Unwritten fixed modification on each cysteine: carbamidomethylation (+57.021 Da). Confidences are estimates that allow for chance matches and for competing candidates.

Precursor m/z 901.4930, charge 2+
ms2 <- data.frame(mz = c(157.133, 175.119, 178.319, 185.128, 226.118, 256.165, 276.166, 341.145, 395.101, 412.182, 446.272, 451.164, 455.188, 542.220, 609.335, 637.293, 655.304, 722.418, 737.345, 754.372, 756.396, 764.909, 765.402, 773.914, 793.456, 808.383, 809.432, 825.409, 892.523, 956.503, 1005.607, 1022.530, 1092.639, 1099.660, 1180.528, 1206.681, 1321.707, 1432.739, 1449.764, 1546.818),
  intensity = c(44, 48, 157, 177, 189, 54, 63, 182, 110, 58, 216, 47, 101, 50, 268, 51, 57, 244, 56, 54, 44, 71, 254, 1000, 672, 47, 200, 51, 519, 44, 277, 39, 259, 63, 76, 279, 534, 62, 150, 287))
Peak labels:
y1: 175.119
y2: 276.166
y4: 446.272
y5: 609.335
y6: 722.418
y7: 793.456
y8: 892.523
y9: 1005.607
y10: 1092.639
y11: 1206.681
y12: 1321.707
y13: 1449.764
y14: 1546.818
y14++: 773.914
y15++: 809.432
b2: 185.128
b3: 256.165
y13-NH3: 1432.739
y14-H2O++: 764.909
y14-NH3++: 765.402
a2: 157.133
internal PQ: 226.118
internal PQD: 341.145
internal APQD: 412.182
internal PQDN: 455.188
internal PQDNS: 542.220
internal PQDNSL: 655.304
Suggested sequence: LAAPQDNSLVALYGITR
Match confidence: 99%
Modifications: none | Elemental formula: C80H132N22O25 | Bond coverage: 14 of 16 | Measured neutral mass: 1800.971 Da

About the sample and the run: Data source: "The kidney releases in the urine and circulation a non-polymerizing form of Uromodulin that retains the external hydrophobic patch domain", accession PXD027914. Experimental condition: organism: Homo sapiens; method: Orbitrap Fusion Lumos, trypsin digest, EThcD. The protease used was trypsin. MS2 fragmentation method: HCD.